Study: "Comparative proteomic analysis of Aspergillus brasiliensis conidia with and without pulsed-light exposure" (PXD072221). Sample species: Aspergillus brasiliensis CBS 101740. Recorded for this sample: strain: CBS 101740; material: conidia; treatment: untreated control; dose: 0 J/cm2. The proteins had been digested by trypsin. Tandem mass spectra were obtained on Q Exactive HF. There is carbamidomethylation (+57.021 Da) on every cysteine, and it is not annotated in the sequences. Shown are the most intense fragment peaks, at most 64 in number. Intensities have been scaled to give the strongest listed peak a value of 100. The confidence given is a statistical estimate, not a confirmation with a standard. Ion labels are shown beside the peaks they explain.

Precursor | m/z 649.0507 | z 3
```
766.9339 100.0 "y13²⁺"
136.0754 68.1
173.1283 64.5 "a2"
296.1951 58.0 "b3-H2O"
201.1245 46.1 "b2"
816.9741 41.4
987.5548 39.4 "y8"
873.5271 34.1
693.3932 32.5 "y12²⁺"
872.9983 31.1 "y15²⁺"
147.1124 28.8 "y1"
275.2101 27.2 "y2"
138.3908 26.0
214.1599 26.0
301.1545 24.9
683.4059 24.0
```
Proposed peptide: VTLVFGNVKEEDILLKK - 90%
Mods: none | Precursor mass error: +0.4 ppm | Intensity explained: 64% | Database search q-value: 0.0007 | Protein: NADH-cytochrome b5 reductase (ASPBRDRAFT_63630, A0A1L9UTK1) | Protein positions: 212-228 | Measured neutral mass: 1944.130 Da